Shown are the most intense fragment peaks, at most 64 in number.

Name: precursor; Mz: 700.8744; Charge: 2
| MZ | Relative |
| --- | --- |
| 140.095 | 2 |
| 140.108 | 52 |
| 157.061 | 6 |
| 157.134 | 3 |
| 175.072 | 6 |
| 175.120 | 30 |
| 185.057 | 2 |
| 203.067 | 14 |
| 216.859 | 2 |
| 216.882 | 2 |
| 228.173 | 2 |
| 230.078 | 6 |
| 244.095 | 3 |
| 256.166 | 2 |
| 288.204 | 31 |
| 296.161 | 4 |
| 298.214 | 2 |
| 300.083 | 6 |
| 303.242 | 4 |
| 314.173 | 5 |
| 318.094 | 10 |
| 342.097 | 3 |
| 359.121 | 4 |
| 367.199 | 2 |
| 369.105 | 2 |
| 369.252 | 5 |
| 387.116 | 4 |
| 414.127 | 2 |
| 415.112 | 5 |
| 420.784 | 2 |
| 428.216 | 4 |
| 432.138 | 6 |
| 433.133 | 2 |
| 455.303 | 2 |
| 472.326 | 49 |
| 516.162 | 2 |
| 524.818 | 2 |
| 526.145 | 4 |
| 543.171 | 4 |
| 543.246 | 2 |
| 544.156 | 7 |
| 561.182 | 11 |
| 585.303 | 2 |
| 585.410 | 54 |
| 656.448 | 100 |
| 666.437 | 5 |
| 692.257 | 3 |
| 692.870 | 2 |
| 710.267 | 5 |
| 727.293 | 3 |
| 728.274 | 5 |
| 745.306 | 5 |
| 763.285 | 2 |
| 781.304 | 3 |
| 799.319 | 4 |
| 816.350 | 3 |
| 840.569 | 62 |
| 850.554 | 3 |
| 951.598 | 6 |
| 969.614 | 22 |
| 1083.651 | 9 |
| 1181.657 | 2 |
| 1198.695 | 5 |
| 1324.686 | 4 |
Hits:
1) SDDNEK[+56.0262]ALK[+56.0262]IR [90%]
Mods: propionylation on K6 and propionylation on K9; Chemical formula: C59H101N17O22; Calculated monoisotopic mass: 1399.7307 Da; Precursor mass error: +2.5 ppm; Intensity explained: 79%; Species: Homo sapiens; Neutral mass: 1399.734 Da
Fragment ions: {"y1": 175.120, "y2": 288.204, "y3": 472.326, "y4": 585.410, "y5": 656.448, "y6": 840.569, "y7": 969.614, "y8": 1083.651, "b2": 203.067, "b3": 318.094, "b4": 432.138, "b5": 561.182, "b6": 745.306, "y3-NH3": 455.303, "y7-H2O": 951.598, "y9-NH3": 1181.657, "b2-H2O": 185.057, "b3-H2O": 300.083, "b4-H2O": 414.127, "b4-NH3": 415.112, "b5-H2O": 543.171, "b5-NH3": 544.156, "b6-H2O": 727.293, "b6-NH3": 728.274, "b7-NH3": 799.319, "a2": 175.072, "int(K[+56.0262]A-CO)": 228.173, "int(DN)": 230.078, "int(NE)": 244.095, "int(K[+56.0262]A)": 256.166, "int(EK[+56.0262]-H2O)": 296.161, "int(LK[+56.0262])": 298.214, "int(EK[+56.0262])": 314.173, "int(DNE)": 359.121, "int(K[+56.0262]AL)": 369.252, "int(NEK[+56.0262])": 428.216, "int(DNEK[+56.0262])": 543.246}

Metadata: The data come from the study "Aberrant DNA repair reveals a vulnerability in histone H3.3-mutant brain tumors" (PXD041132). Derived from Homo sapiens. Sample details: strain: U2OS; material: cells (histone gel bands from total extract). The protein sample was treated with trypsin for digestion. Instrument and fragmentation method: Q Exactive HF, HCD.